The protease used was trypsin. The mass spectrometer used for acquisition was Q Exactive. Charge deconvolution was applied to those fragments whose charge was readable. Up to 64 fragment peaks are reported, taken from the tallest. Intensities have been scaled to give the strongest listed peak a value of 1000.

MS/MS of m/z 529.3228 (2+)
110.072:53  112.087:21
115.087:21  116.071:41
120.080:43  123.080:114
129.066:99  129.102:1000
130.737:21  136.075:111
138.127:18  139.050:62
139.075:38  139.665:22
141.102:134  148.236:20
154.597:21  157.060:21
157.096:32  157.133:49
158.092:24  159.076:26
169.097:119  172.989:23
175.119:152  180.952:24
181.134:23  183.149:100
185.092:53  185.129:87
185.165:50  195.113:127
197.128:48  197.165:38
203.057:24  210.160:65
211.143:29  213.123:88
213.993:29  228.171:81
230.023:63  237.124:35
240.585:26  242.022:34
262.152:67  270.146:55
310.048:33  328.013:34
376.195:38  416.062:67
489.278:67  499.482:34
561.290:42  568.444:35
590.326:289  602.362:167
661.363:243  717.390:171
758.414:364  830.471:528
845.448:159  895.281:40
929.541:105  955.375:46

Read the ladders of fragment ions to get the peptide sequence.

The precursor is at m/z 529.3228, its charge is 2+, and its neutral mass is 1056.631 Da.

Here is the y series, read from the C-terminus and starting from water plus a proton (19.018):
y1 175.119: +156.101 = R
y2 262.152: +87.033 = S
y(n) 602.362: +340.210 = an unresolved gap
y(n) 717.390: +115.028 = D
y(n) 830.471: +113.081 = L/I
y(n) 929.541: +99.070 = V
MH+ minus the last y ion: 128.10 = K

Reading, N- to C-terminus: KVLD[340.210]SR (unresolved stretches are given as masses). Mass does not tell L from I, so L stands for either.

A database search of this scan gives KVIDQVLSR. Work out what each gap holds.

Gap 340.210 -> QVL (340.211)
Calculated mass 1056.629 Da; observed 1056.631 Da.

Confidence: high
Peak assignments: 830.471 -> y7 | 717.390 -> y6 | 602.362 -> y5 | 175.119 -> y1 | 929.541 -> y8 | 228.171 -> b2 | 262.152 -> y2 | 210.160 -> b2-H2O | 211.143 -> b2-NH3 | 158.092 -> y1-NH3 | 112.087 -> immonium R-NH3